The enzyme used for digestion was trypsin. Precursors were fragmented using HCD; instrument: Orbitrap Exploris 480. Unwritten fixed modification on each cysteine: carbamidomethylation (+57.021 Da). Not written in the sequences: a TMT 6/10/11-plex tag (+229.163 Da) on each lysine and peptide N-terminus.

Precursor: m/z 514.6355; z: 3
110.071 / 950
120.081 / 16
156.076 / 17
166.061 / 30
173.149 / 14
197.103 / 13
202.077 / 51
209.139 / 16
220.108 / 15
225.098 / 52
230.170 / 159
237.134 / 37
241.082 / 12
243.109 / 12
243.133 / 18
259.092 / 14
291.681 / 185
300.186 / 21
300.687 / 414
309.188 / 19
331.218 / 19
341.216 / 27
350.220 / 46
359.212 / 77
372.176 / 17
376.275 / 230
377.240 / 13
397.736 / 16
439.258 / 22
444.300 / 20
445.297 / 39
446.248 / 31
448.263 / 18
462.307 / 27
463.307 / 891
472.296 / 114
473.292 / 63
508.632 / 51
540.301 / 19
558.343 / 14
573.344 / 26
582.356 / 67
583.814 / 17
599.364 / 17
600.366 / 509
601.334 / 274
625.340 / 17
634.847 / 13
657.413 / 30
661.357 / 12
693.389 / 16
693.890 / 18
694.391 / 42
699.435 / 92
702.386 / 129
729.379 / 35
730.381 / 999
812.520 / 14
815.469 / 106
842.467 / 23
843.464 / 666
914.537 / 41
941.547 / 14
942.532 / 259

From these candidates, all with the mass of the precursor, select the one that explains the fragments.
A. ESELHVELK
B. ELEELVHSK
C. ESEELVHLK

The answer is B, ELEELVHSK.

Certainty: 99%
Peak annotations: 730.381 b4, 110.071 immonium H, 463.307 y2, 843.464 b5, 600.366 y3, 300.687 y3++, 601.334 b3, 942.532 b6, 376.275 y1, 291.681 y3-H2O++, 230.170 whole tag, 702.386 a4, 472.296 b2, 815.469 a5, 699.435 y4, 359.212 b1, 582.356 y3-H2O, 225.098 HS internal, 508.632 prec-H2O+++, 350.220 y4++, 914.537 a6, 445.297 y2-H2O, 237.134 VH internal, 341.216 y4-H2O++, 573.344 a3, 444.300 a2, 331.218 a1, 540.301 b7++, 243.133 LE internal, 372.176 LEE internal, 583.814 b8++, 209.139 VH-CO internal, 259.092 EE internal, 812.520 y5, 197.103 HS-CO internal, 241.082 EE-H2O internal